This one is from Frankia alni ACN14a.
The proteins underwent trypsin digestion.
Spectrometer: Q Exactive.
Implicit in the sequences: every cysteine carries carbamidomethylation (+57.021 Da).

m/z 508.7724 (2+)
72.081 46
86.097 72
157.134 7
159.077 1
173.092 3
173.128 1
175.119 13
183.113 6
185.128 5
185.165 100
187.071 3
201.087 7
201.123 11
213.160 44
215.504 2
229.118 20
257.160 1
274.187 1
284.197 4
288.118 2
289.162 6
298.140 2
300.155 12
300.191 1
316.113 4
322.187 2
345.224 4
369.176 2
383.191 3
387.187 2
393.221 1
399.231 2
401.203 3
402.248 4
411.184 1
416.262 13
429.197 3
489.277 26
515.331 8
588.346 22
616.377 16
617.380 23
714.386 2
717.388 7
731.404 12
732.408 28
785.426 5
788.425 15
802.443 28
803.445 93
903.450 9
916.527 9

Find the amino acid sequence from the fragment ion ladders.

A neutral mass of 1015.530 Da follows from the precursor at m/z 508.7724 with charge 2+.

The y ions, taken from the C-terminus, build up from water plus a proton (19.018):
y1 175.119: +156.101 = R
y(n) 289.162: +114.043 = a gap consistent with N, or G + G
y(n) 402.248: +113.086 = L/I
y(n) 489.277: +87.029 = S
y(n) 588.346: +99.069 = V
y(n) 717.388: +129.042 = E
y(n) 788.425: +71.037 = A
y(n) 903.450: +115.025 = D
From the last y ion to the whole peptide (MH+): 113.09 = L/I

For the b series, read from the N-terminus and start from a proton (1.007):
b2 229.118: +228.111 = tentatively D + L/I, or E + V, or M + P, order unknown
b3 300.155: +71.037 = A
b4 429.197: +129.042 = E

Sequence with mass gaps: LDAEVSL{114.043}R. L = Leu or Ile.

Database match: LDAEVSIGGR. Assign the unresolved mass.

- GG: calculated 114.043, observed 114.043
The peptide's calculated mass is 1015.530 Da.

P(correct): 99%
Ions assigned: immonium V 72.081 | immonium L/I 86.097 | y1 175.119 | a2 201.123 | b2 229.118 | y3 289.162 | b3 300.155 | internal-VSI 300.191 | internal-DAE 316.113 | internal-AEVS 387.187 | a4 401.203 | y4 402.248 | b4-H2O 411.184 | b4 429.197 | y5 489.277 | y6 588.346 | y7 717.388 | y8 788.425 | y9 903.450
Likely co-fragmented peptide: VLADTVAAVR [z=2] - b2 213.160 | y2 274.187 | b3 284.197 | y3 345.224 | y4 416.262 | y5 515.331 | y6 616.377 | y7 731.404 | y8 802.443